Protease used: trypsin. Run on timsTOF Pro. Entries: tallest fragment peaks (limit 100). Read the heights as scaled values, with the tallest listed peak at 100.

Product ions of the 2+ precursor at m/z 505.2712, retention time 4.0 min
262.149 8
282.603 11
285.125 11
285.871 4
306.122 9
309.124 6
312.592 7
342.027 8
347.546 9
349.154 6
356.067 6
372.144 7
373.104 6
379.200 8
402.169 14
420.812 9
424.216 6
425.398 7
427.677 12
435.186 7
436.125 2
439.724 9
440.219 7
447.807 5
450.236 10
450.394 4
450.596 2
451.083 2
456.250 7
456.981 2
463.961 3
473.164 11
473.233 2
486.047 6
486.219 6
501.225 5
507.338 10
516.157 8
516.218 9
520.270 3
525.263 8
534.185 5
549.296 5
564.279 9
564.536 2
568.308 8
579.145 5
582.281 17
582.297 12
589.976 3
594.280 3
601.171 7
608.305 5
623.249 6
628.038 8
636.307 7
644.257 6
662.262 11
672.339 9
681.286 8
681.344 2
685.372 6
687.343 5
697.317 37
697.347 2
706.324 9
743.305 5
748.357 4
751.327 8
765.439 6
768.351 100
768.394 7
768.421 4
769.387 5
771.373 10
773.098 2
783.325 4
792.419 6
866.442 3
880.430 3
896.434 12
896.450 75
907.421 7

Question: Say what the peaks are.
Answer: 424.216 is y3; 525.263 is y4; 582.281 is y5; 697.317 is y6; 768.351 is y7; 896.450 is y8; 564.279 is y5-H2O; 751.327 is y7-NH3; 439.724 is y8-H2O++; 440.219 is y8-NH3++; 568.308 is b6-H2O

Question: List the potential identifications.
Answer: IKADGTYNK
Estimated probability: 99%

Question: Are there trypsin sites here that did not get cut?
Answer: The missed-cleavage count is 1, with no cut after K2.